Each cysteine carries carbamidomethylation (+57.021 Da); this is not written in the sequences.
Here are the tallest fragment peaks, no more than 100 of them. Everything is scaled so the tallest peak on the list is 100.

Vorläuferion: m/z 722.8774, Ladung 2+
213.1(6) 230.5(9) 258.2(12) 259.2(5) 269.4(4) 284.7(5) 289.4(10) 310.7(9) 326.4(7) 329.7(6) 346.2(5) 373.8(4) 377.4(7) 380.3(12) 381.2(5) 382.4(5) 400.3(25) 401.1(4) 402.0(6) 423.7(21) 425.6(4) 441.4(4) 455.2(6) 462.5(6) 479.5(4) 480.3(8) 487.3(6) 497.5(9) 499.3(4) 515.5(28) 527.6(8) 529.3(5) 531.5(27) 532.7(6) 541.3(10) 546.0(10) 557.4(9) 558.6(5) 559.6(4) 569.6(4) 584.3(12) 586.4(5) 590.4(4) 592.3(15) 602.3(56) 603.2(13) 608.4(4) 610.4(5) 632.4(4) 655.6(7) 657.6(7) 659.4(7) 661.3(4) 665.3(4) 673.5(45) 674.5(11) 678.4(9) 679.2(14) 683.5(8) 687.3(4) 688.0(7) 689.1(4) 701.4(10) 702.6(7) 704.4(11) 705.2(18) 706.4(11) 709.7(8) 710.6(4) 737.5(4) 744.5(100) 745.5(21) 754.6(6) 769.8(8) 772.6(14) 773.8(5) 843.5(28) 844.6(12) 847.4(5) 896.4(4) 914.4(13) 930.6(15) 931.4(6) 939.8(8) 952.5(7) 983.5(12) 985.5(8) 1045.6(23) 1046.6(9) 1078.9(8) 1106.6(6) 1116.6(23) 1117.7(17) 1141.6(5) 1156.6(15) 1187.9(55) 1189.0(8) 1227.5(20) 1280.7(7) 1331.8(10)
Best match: AWAADSVAAAELAAK [0.99]
PTMs: none; Chemical formula: C64H101N17O21; Share of listed intensity explained: 56%; Backbone bonds with an ion: 9 of 14; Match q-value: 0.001; From protein: Secreted protein (SLIV_07145, A0ABM5QX61); Protein positions: 515-529; Measured neutral mass: 1443.740 Da; Order not shown by the fragments: A1-W2, S6-V7, E11-L12, A14-K15
Fragment assignments: y3 (289.4); y5 (531.5); y7 (673.5); y8 (744.5); y10 (930.6); y11 (1045.6); y12 (1116.6); y13 (1187.9); b2 (258.2); b4 (400.3); b5 (515.5); b7 (701.4); b8 (772.6); b10 (914.4); b12 (1156.6); b13 (1227.5); y7-H2O (655.6); b6-H2O (584.3); b7-H2O (683.5); b10-H2O (896.4); b14-H2O (1280.7); a5 (487.3); b6 or y6 (602.3); b9 or y9 (843.5); y7 iso1 (674.5); y8 iso1 (745.5); y10 iso1 (931.4); y11 iso1 (1046.6); y12 iso1 (1117.7); y13 iso1 (1189.0)

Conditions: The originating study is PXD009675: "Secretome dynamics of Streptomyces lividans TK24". Sample from Streptomyces lividans TK24. The sample: strain: TK24; material: culture supernatant (secretome); medium: minimal medium; time: late-log exponential phase; method: in-solution digestion. For digestion, trypsin was used. Dissociation method: CID. MS2 resolution: low (0.5 m/z tolerance).